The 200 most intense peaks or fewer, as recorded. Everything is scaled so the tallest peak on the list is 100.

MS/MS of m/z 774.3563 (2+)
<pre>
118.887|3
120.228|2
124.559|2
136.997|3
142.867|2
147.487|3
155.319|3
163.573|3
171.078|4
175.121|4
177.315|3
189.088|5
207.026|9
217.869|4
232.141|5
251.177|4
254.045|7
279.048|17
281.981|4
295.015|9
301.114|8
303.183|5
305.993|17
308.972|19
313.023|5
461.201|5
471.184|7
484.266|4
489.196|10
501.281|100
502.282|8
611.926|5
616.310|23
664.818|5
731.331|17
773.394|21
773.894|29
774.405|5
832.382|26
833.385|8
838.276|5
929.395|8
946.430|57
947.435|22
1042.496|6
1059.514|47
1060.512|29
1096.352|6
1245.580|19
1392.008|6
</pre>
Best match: STNGELNTDDPTAGR [firm]
PTMs: none | Explained intensity: 67% | Organism: Homo sapiens
Labelled peaks:
- y1, 175.121
- y2, 232.141
- y3, 303.183
- y5, 501.281
- y6, 616.310
- y7, 731.331
- y8, 832.382
- y9, 946.430
- y10, 1059.514
- y12, 1245.580
- b2, 189.088
- b5, 489.196
- y9-NH3, 929.395
- y10-NH3, 1042.496
- b2-H2O, 171.078
- b5-H2O, 471.184
- a5, 461.201
- int. NGE, 301.114
- y5+i, 502.282
- y8+i, 833.385
- y9+i, 947.435
- y10+i, 1060.512

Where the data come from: organism=Homo sapiens. Fragmentation method: HCD.